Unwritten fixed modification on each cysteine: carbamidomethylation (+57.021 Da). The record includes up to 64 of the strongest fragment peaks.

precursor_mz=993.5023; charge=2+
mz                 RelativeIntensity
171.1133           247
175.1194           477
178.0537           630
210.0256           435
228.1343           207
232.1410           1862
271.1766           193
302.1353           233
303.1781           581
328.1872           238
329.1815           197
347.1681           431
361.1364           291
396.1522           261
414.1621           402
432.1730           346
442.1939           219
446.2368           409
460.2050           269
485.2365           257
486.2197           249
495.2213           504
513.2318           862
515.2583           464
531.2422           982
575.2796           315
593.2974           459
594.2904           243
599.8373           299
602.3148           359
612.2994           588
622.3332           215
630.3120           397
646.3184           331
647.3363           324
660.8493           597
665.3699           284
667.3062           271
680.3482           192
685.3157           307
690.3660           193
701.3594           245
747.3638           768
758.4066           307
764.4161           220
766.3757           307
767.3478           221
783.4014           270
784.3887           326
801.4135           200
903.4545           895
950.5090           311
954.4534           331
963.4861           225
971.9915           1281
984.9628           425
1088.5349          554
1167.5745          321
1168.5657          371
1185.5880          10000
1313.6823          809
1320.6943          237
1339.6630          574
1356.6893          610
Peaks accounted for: 171.11: b2 | 175.12: y1 | 228.13: b3 | 232.14: y2 | 302.14: internal SDV | 329.18: b4 | 361.14: internal GTSD | 513.23: b6-18 | 531.24: b6 | 602.31: a7 | 612.30: b7-18 | 630.31: b7 | 758.41: b8 | 1339.66: y13-17 | 1356.69: y13
Top candidate: VAGTSDVKPGQGVTAE(co2)VNGR - 0.30
Neutral mass: 1984.990 Da

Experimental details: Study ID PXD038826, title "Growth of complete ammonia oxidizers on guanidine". organism=Candidatus Nitrospira inopinata. Digestion enzyme: trypsin. Instrument: Q Exactive HF; fragmentation: HCD.